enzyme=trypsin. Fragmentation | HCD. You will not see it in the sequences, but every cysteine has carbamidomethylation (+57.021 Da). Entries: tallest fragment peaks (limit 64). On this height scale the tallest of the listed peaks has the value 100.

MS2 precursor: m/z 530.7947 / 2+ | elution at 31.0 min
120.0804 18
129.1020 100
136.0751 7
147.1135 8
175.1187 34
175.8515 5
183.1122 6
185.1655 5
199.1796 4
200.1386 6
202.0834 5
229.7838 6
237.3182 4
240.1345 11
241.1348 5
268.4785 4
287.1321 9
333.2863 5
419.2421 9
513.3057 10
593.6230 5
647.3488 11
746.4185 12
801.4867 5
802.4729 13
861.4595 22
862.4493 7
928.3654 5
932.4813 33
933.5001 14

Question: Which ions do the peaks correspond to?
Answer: 175.1187 y1 +R, 419.2421 y3 +LM, 647.3488 y5 +LD, 746.4185 y6 +V, 861.4595 y7 +D, 932.4813 y8 +A, 200.1386 b2 +KA, 183.1122 b2-NH3

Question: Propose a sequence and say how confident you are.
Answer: KADVLDLMR, 0.99